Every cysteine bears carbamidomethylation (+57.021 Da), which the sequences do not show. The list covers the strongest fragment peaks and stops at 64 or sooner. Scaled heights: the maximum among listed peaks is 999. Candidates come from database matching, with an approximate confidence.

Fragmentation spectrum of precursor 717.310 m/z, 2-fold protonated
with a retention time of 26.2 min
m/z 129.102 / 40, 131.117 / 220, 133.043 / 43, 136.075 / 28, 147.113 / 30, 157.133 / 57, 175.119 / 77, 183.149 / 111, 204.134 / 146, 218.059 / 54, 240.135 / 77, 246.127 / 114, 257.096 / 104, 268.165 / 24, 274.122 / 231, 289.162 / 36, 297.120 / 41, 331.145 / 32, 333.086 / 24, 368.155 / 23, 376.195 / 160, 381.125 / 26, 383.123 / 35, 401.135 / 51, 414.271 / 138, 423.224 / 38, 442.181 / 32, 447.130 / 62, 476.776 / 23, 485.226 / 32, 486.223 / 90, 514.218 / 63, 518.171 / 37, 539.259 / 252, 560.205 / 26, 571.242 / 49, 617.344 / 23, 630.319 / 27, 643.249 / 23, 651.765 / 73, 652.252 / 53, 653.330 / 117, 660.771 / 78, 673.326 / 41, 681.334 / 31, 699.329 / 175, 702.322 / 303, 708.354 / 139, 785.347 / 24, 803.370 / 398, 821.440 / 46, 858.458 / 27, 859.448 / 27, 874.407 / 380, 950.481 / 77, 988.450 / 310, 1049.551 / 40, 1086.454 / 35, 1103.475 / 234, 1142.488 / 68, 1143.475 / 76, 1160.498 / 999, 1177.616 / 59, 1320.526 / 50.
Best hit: LCGN(+0.98)NATYYSNR
Conf.: secure
Lower-ranked matches: n/a
Mods: deamidation on N4
Formula: C59H88N18O22S
Calculated monoisotopic mass: 1432.6041 Da
Bond coverage: 11 of 11
Order taken from the database: none
What each peak is: 175.119 -> y1, 289.162 -> y2, 376.195 -> y3, 539.259 -> y4, 702.322 -> y5, 803.370 -> y6, 874.407 -> y7, 988.450 -> y8, 1103.475 -> y9, 1160.498 -> y10, 1320.526 -> y11, 660.771 -> y11²⁺, 274.122 -> b2, 331.145 -> b3, 1086.454 -> y9-NH3, 1142.488 -> y10-H2O, 1143.475 -> y10-NH3, 651.765 -> y11-H2O²⁺, 652.252 -> y11-NH3²⁺, 246.127 -> a2, 218.059 -> int. CG, 333.086 -> int. CGN(+0.98), 447.130 -> int. CGN(+0.98)N, 133.043 -> immonium C(cam), 136.075 -> immonium Y

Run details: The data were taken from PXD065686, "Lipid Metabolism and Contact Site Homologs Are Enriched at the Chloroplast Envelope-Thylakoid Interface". Organism: Lathyrus oleraceus. Sample details: material: chloroplast membrane fraction; extract: sucrose gradient membrane fraction, in-gel tryptic digest. For digestion, trypsin was used. The mass spectrometer was Orbitrap Eclipse.